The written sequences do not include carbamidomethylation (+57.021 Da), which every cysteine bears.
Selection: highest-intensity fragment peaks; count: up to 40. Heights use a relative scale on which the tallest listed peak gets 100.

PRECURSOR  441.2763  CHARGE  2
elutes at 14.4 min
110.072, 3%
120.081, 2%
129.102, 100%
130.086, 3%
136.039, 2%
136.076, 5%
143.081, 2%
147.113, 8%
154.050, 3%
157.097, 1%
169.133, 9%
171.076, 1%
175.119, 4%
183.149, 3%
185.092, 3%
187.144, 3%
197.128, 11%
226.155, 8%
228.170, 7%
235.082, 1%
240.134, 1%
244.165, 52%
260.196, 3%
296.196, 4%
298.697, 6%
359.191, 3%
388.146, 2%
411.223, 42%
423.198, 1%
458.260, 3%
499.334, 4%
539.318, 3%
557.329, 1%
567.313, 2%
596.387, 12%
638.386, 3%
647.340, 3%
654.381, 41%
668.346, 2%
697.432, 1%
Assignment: VKPVVDPK
Estimated probability: 0.99
PTMs: none
Elemental formula: C41H72N10O11
Monoisotopic mass: 880.5382 Da
Intensity explained: 75%
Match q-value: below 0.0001
Observed mass: 880.538 Da
Order not shown by the fragments: V1-K2
Peak labels:
  129.102 y_1-H2O
  130.086 y_1-NH3
  147.113 y_1
  226.155 y_2-H2O
  228.170 b_2
  244.165 y_2
  296.196 int(PVV)
  359.191 y_3
  411.223 int(PVVD)
  458.260 y_4
  539.318 y_5-H2O
  557.329 y_5
  638.386 b_6
  654.381 y_6

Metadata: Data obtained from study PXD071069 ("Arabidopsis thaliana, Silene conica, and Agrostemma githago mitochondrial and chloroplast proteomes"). Proteins were digested with trypsin. The fragmentation method was HCD, and the measurements were made on Q Exactive HF.